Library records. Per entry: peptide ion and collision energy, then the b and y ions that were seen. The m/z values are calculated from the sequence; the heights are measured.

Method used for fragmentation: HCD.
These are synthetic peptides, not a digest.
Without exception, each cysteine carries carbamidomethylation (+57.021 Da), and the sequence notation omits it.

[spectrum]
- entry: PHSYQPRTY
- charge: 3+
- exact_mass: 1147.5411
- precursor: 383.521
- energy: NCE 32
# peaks
664.341 | 20 "y5"
536.283 | 999 "y4"
485.214 | 60 "b4"
484.241 | 50 "b8(2+)"
439.230 | 90 "y3"
322.151 | 170 "b3"
283.129 | 30 "y2"
268.645 | 40 "y4(2+)"
235.119 | 869 "b2"
182.081 | 150 "y1"

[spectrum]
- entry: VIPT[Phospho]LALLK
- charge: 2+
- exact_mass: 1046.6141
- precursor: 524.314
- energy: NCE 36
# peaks
557.402 | 390 "y5"
444.318 | 340 "y4"
418.238 | 999 "y7(2+)"
373.281 | 300 "y3"
260.197 | 450 "y2"
213.160 | 330 "b2"
147.113 | 579 "y1"

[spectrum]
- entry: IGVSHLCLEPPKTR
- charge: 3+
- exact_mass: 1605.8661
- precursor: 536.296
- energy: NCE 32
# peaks
1113.609 | 90 "y9"
1009.514 | 110 "b9"
1000.524 | 160 "y8"
880.471 | 90 "b8"
840.494 | 70 "y7"
767.387 | 190 "b7"
747.398 | 569 "y13(2+)"
727.410 | 120 "y6"
718.888 | 90 "y12(2+)"
669.353 | 230 "y11(2+)"
625.837 | 160 "y10(2+)"
607.356 | 50 "b6"
598.367 | 999 "y5"
557.308 | 70 "y9(2+)"
505.260 | 20 "b9(2+)"
501.314 | 380 "y4"
500.766 | 30 "y8(2+)"
494.272 | 120 "b5"
440.739 | 10 "b8(2+)"
404.262 | 30 "y3"
384.197 | 50 "b7(2+)"
299.687 | 639 "y5(2+)"
276.167 | 40 "y2"
270.181 | 20 "b3"
251.161 | 50 "y4(2+)"
175.119 | 110 "y1"
171.113 | 100 "b2"

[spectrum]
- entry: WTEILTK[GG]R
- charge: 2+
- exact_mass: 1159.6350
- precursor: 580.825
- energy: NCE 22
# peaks
974.563 | 180 "y7"
873.515 | 999 "y6"
744.473 | 280 "y5"
643.345 | 160 "b5"
631.389 | 539 "y4"
530.261 | 230 "b4"
518.305 | 390 "y3"
487.785 | 70 "y7(2+)"
417.257 | 100 "y2"
417.177 | 220 "b3"
288.134 | 470 "b2"
175.119 | 130 "y1"